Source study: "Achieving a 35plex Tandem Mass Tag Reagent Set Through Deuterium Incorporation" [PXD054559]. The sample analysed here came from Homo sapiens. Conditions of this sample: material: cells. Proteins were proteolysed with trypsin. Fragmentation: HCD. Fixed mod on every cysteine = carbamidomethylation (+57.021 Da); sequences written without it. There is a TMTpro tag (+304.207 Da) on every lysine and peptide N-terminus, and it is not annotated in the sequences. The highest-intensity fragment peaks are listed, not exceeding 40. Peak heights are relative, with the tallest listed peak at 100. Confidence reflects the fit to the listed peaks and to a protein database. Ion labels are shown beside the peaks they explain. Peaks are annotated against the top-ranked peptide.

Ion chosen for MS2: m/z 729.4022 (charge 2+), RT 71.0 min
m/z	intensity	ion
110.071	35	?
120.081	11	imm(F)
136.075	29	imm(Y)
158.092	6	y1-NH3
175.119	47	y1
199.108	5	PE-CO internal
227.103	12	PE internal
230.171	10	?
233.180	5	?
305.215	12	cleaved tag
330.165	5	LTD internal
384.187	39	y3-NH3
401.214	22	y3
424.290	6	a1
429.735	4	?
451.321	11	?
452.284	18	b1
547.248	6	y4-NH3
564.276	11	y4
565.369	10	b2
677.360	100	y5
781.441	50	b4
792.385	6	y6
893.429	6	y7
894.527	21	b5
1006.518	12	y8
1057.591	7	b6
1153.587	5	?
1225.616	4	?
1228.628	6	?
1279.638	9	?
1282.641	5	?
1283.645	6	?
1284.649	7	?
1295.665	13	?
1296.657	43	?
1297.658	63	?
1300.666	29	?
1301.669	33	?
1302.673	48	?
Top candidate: FLTDLYPER
Confidence in the match: 99%
Elemental formula: C62[13C]7H105N13[15N]2O19 | Mass error: +0.8 ppm | Intensity explained: 57% | Cleavages seen: 7 of 8 | Source protein: Septin-2 (SEPTIN2, Q15019) | Residues: 58-66 | Order not fixed by the main ion series: P7-E8